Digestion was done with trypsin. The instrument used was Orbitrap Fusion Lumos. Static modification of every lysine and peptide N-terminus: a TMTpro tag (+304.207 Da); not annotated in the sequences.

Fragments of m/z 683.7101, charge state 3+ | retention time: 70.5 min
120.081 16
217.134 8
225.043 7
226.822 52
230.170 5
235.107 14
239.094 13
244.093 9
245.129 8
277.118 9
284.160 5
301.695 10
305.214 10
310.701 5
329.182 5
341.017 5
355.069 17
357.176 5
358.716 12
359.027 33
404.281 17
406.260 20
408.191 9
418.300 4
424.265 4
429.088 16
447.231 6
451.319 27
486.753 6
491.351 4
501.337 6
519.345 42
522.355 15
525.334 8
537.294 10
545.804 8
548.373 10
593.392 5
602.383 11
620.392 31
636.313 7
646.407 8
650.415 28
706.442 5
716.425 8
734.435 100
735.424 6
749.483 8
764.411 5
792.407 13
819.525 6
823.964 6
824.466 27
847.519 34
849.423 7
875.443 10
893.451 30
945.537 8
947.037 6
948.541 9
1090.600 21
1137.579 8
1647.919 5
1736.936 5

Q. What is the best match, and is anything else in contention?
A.
* ESN(deam)GVTPFYVGAAK (high, 95%)

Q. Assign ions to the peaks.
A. 120.081: imm F; 305.214: intact tag; 406.260: a1; 408.191: internal PFY; 451.319: y1; 522.355: y2; 593.392: y3; 636.313: b3; 650.415: y4; 749.483: y5; 764.411: a5; 792.407: b5; 875.443: b6-H2O; 893.451: b6; 1137.579: b8

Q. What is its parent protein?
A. Iron-regulated protein frpA (frpA, Q6MNW7), residues 152 to 165.

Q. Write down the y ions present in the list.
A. y1, y2, y3, y4 and y5.

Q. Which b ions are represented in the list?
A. b3, b5, b6 and b8.

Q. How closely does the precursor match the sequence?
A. The error is +0.4 ppm, given a calculated m/z of 683.7098.